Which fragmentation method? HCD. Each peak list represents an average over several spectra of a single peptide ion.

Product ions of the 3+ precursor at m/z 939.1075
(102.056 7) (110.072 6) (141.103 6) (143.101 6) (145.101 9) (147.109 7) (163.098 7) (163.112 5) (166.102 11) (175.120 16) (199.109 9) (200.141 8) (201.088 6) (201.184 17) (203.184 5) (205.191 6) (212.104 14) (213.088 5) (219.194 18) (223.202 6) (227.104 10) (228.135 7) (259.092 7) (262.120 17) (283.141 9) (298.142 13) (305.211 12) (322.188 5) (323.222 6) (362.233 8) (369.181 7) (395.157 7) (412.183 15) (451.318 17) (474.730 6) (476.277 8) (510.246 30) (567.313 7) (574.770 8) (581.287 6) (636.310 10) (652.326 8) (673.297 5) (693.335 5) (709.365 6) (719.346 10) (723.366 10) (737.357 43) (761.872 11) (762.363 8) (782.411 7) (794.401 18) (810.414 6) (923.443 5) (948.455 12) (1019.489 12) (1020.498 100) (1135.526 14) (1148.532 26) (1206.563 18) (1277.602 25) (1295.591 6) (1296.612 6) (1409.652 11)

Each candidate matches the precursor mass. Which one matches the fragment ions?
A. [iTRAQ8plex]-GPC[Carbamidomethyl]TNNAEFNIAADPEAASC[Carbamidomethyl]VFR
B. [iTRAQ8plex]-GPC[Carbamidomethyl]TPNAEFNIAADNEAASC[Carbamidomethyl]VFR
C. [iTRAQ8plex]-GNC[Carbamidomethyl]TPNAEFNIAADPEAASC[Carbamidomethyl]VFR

[iTRAQ8plex]-GNC[Carbamidomethyl]TPNAEFNIAADPEAASC[Carbamidomethyl]VFR (C).

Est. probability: 99%
Peak assignments:
* 175.120 = y1
* 322.188 = y2
* 581.287 = y4
* 362.233 = b1
* 476.277 = b2
* 636.310 = b3
* 737.357 = b4
* 948.455 = b6
* 1019.489 = b7
* 1148.532 = b8
* 1295.591 = b9
* 1409.652 = b10
* 719.346 = b4-H2O
* 1277.602 = b9-H2O
* 709.365 = a4
* 283.141 = internal PNA
* 298.142 = internal PEA
* 369.181 = internal PEAA
* 412.183 = internal PNAE
* 673.297 = internal PNAEFN
* 102.056 = imm(E)
* 305.211 = intact tag
* 1296.612 = b9 iso1